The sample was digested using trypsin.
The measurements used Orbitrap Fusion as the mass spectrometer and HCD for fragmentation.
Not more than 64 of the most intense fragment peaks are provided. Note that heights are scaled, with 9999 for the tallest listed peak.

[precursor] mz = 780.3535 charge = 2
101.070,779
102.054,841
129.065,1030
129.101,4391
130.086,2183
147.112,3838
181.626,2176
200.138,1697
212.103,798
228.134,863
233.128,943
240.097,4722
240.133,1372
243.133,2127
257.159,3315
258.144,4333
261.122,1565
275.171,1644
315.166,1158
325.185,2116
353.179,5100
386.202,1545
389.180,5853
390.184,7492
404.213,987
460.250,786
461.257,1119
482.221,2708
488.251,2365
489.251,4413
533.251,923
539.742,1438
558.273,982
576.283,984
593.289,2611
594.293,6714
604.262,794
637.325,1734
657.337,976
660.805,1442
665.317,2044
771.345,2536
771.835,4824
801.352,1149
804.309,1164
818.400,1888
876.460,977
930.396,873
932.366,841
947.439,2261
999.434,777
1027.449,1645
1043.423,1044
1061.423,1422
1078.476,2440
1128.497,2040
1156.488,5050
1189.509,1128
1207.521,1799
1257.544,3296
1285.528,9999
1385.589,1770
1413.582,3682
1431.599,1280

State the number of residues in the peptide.
The peptide has 12 residues.

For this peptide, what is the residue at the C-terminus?
K (lysine).

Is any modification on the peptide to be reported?
Yes, it carries cyclisation to pyroglutamate on the N-terminus.

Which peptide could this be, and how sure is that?
[-17.0265]-QQLEMEREEEQK
Confidence: 99%

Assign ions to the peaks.
imm Q: 101.070
imm E: 102.054
y1-H2O: 129.101
y1-NH3: 130.086
y1: 147.112
a2: 212.103
b2: 240.097
internal LE: 243.133
y2-H2O: 257.159
y2-NH3: 258.144
y2: 275.171
a3: 325.185
b3: 353.179
y3-H2O: 386.202
y3: 404.213
b4: 482.221
y4: 533.251
y8²⁺: 539.742
y9²⁺: 604.262
y10²⁺: 660.805
precursor-H2O²⁺: 771.345
precursor-NH3²⁺: 771.835
y6: 818.400
y7: 947.439
b8: 1027.449
y8: 1078.476
a9: 1128.497
b9: 1156.488
y9-H2O: 1189.509
y9: 1207.521
b10: 1285.528
a11: 1385.589
b11: 1413.582